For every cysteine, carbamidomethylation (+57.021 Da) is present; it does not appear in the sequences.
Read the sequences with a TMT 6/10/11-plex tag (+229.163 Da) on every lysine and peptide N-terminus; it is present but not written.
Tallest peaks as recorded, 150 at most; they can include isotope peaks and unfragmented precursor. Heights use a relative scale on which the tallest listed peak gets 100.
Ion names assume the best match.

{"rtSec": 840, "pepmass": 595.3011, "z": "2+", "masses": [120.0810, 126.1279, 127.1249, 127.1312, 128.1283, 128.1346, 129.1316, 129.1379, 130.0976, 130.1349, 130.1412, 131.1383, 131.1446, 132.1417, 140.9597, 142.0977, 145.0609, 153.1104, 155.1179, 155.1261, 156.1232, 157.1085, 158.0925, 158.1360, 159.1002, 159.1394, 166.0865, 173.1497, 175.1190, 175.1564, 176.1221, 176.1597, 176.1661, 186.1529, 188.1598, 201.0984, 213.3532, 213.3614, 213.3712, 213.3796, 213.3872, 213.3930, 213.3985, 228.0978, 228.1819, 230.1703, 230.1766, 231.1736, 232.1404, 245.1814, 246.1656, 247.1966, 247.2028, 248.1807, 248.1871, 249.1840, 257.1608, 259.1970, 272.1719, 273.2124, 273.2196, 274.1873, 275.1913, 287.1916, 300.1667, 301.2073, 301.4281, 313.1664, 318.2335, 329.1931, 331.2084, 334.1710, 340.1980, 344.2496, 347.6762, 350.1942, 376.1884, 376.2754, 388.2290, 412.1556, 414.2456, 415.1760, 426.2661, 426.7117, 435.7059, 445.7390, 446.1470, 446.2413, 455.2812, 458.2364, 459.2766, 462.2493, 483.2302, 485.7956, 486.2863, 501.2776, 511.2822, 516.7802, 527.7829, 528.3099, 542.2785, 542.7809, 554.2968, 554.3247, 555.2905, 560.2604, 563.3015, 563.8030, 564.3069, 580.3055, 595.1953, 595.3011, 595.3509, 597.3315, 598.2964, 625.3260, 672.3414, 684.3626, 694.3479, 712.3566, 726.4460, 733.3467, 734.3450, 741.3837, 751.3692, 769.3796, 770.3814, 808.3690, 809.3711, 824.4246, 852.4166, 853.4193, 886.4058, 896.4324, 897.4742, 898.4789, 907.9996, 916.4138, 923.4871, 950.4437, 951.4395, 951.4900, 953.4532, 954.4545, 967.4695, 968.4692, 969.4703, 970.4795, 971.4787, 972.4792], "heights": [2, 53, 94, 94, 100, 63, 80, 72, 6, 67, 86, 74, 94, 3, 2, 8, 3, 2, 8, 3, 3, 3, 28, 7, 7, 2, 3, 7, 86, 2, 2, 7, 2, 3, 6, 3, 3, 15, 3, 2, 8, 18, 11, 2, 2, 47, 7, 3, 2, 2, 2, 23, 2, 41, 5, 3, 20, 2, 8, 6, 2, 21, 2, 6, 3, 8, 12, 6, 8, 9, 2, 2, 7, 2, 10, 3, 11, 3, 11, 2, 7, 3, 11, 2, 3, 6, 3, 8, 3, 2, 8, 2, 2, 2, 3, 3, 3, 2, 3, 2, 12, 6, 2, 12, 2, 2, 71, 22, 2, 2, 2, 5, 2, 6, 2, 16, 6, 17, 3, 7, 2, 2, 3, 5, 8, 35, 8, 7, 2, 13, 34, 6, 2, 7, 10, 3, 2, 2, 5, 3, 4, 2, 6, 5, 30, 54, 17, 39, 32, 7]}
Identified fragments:
mz,ion
175.12,y1 +R
274.19,y2 +V
301.21,b1 +A
511.28,b3 +H[+15.9949]G
625.33,b4 +N
313.17,b4^2
712.36,b5 +S
769.38,b6 +G
916.41,b7 +M[+15.9949]
157.11,y1-18
158.09,y1-17
257.16,y2-17
414.25,y4-64
501.28,y5-64
672.34,y7-64
694.35,b5-18
347.68,b5-18^2
751.37,b6-18
376.19,b6-18^2
852.42,b7-64
951.49,b8-64
273.21,a1
426.27,a2
597.33,a4
684.36,a5
741.38,a6
563.30,precursor-64^2
595.30,precursor^2
412.16,internal H[+15.9949]GNS
230.17,tag ion
126.13,reporter ion
127.12,reporter ion
127.13,reporter ion
128.13,reporter ion
128.13,reporter ion
129.13,reporter ion
129.14,reporter ion
130.13,reporter ion
130.14,reporter ion
131.14,reporter ion
131.14,reporter ion
132.14,reporter ion isotope
176.12,y1 isotope
231.17,tag ion isotope
275.19,y2 isotope
563.80,precursor-64^2 isotope
564.31,precursor-64^2 2nd isotope
770.38,b6 isotope
853.42,b7-64 isotope
Candidate: AH[+15.9949]GNSGM[+15.9949]VR
Estimated confidence: moderate
Other possibilities: nothing close
Observed mass: 1188.588 Da

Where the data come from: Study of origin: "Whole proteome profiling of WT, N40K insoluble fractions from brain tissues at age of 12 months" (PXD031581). The sample was prepared from Mus musculus. Experimental condition: run type: fraction series; material: hippocampus; time: 12 months of age; extract: RIPA-insoluble fraction (8 M urea, 2% SDS); tmt mix: wild type and N40K transgenic; fraction: 28. Digestion protease: trypsin. MS/MS on Q Exactive HF, fragmentation by HCD.